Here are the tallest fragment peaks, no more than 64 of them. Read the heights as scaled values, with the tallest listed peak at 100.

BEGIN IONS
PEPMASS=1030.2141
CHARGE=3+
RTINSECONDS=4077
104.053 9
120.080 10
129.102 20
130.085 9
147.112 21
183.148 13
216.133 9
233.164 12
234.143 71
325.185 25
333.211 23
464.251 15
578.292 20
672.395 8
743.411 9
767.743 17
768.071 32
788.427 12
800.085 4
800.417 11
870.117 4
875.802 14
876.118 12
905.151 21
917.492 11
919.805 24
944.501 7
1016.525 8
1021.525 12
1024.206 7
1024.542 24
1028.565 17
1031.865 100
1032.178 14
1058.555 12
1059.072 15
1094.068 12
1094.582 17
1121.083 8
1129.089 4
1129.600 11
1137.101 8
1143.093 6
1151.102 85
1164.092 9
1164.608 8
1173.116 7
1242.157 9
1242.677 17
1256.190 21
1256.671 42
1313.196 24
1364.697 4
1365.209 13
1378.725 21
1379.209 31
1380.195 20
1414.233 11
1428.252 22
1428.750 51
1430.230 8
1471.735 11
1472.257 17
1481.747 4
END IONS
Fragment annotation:
147.11 y1
234.14 y2
333.21 y3
464.25 y4
578.29 y5
788.43 y7
917.49 y17++
1129.09 y21++
905.15 y25+++
1058.56 b19++
1094.07 b20++
1151.10 b21++
1256.19 b23++
1313.20 b24++
1378.73 b25++
1428.25 b26++
1471.74 b27++
129.10 y1-H2O
130.09 y1-NH3
216.13 y2-H2O
1164.09 y22-NH3++
233.16 a2
1024.21 p-H2O+++
1024.54 p-NH3+++
325.19 PQV internal
104.05 imm M
120.08 imm F
1129.60 y21++ isotope
1428.75 b26++ isotope
Sequences that fit:
1. LFDQQLSPGLRPRPQVPGEANPINMVSK, probability 90%
Theoretical neutral mass: 3087.6288 Da | Mass error: -2.7 ppm | Intensity explained: 52% | Bond coverage: 11 of 27 | Source protein: Phosphatidylinositol 3,4,5-trisphosphate 5-phosphatase 1 (INPP5D, Q92835) | Position in protein: 237-264 | Organism: Homo sapiens

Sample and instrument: Sample origin: Homo sapiens. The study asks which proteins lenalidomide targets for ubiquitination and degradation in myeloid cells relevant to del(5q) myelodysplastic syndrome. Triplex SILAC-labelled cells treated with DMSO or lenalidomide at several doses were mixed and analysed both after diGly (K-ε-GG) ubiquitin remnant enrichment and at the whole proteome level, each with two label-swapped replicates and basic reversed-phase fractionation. Experimental condition: extract: whole proteome; method: triplex SILAC (light/medium/heavy), basic reversed-phase fractionation, Q Exactive; silac mix: light lenalidomide 1 uM, medium lenalidomide 10 uM, heavy DMSO; fraction: 22. Digestion protease: trypsin. MS2 fragmentation method: HCD.